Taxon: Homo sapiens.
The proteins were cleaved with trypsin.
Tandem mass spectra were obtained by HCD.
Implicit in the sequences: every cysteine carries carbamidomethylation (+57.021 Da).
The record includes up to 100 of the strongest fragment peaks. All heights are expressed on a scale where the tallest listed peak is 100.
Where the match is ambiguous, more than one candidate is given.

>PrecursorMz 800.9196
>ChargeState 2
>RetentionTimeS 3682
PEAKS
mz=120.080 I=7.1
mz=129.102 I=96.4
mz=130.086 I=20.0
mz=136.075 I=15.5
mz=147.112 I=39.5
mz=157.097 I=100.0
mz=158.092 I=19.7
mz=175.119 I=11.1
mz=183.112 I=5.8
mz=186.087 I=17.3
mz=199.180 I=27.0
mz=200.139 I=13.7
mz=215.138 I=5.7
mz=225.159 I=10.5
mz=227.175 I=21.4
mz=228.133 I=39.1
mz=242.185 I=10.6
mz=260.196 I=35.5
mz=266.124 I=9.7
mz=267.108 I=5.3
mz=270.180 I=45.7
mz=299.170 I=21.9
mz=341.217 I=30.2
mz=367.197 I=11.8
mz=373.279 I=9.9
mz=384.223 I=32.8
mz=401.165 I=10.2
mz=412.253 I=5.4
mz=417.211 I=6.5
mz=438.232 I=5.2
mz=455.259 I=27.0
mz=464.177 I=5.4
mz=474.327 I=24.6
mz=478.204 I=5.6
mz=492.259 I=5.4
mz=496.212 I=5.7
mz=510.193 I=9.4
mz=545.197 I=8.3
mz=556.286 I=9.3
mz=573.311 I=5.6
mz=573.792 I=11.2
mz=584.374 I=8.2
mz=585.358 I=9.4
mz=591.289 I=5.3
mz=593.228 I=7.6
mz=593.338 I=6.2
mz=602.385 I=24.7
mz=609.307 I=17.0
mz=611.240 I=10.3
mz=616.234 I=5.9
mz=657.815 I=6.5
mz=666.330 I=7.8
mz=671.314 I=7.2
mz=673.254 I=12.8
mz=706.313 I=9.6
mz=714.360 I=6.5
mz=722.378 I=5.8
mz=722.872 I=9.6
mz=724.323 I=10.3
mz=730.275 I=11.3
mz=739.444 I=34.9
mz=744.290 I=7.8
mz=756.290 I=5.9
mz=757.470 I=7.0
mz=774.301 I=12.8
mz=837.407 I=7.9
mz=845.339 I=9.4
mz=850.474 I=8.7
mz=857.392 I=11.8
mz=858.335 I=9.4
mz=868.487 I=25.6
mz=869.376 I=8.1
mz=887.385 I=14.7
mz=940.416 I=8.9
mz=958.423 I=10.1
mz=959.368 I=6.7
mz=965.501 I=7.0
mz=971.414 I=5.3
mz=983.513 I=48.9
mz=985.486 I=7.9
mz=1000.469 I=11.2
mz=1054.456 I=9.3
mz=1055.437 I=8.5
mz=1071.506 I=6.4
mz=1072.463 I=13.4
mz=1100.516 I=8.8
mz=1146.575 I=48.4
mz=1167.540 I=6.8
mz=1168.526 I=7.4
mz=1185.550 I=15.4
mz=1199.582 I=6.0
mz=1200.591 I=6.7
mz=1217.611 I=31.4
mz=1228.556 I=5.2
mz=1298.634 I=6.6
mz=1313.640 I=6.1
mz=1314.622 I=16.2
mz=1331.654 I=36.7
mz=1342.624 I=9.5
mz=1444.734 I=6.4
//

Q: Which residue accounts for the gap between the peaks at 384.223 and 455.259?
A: For a gap of 71.036, the match is alanine (A), with residue mass 71.037.

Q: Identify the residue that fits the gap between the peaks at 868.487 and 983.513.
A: A residue mass of 115.027, that of aspartate (D), matches the observed gap of 115.026.

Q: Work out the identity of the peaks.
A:
- a1+, 129.102
- y1-NH3+, 130.086
- imm Y, 136.075
- y1+, 147.112
- b1+, 157.097
- internal NA-CO, 158.092
- internal NA, 186.087
- internal LL-CO, 199.180
- internal LN-CO, 200.139
- internal TL, 215.138
- internal LL, 227.175
- internal LN, 228.133
- a2+, 242.185
- y2+, 260.196
- internal HQ, 266.124
- internal EH, 267.108
- b2+, 270.180
- internal LNA, 299.170
- b3-NH3+, 367.197
- y3+, 373.279
- b3+, 384.223
- b4-NH3+, 438.232
- b4+, 455.259
- internal NAYD, 464.177
- y4+, 474.327
- y8++, 492.259
- internal EHQT, 496.212
- internal DEHQ, 510.193
- internal YDEH, 545.197
- y9++, 573.792
- y5-H2O+, 584.374
- y5-NH3+, 585.358
- y5+, 602.385
- y10++, 609.307
- y11-NH3++, 657.815
- y11++, 666.330
- y12-NH3++, 714.360
- y12++, 722.872
- y6+, 739.444
- y7-H2O+, 850.474
- y7+, 868.487
- y8-H2O+, 965.501
- y8+, 983.513
- y9+, 1146.575
- y10-NH3+, 1200.591
- y10+, 1217.611
- b10+, 1228.556
- y11-H2O+, 1313.640
- y11-NH3+, 1314.622
- y11+, 1331.654
- y12+, 1444.734

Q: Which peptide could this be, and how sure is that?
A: (+43.01)-LLNAYDEHQTLLK (almost certain)

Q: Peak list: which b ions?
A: b1, b2, b3, b4 and b10.

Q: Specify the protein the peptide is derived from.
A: Pre-mRNA-processing factor 39 (PRPF39, Q86UA1), residues 587 to 599.

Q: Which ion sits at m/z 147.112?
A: m/z 147.112 represents y1+, namely the last residue (K), charge 1+.

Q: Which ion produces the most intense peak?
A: The m/z 157.097 peak is b1+, meaning the first residue (L), charge 1+.